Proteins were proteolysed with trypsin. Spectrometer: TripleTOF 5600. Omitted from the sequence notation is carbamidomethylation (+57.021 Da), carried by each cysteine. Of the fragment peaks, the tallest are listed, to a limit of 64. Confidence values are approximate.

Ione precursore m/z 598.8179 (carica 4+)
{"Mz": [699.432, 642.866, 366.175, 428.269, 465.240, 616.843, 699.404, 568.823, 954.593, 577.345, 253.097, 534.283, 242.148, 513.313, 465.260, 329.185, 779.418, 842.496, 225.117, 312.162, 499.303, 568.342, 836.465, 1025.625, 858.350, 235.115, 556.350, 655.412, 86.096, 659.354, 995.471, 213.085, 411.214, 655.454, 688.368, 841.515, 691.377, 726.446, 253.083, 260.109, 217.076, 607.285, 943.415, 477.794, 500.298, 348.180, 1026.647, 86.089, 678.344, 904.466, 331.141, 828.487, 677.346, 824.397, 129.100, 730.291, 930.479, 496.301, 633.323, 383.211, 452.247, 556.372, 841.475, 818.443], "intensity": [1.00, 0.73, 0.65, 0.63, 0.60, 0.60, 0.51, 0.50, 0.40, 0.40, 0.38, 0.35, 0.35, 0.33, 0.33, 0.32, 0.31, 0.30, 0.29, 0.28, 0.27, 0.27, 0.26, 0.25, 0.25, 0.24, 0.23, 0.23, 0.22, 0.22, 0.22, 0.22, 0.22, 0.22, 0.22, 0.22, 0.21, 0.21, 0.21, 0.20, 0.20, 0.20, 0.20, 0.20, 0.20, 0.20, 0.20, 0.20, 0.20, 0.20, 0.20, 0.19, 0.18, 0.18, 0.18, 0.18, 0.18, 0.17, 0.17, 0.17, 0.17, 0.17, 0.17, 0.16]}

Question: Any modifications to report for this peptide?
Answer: No, none to report.

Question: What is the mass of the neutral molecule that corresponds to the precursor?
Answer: 2391.242 Da. Working: subtract the proton mass 1.00728 from the m/z, then multiply by 4.

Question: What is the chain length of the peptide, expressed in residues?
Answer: The peptide has 21 residues.

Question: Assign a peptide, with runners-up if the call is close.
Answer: {"LVQTTYECLMQAIDAVKPGVR": "99%"}

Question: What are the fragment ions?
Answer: {"428.269": "y4", "556.350": "y5", "655.412": "y6", "841.475": "y8", "954.593": "y9", "477.794": "y9++", "1025.625": "y10", "513.313": "y10++", "577.345": "y11++", "642.866": "y12++", "699.404": "y13++", "779.418": "y14++", "995.471": "b8", "568.342": "y11-H2O++", "568.823": "y11-NH3++", "688.368": "b6-H2O", "329.185": "int(VQT)", "86.096": "L/I immonium"}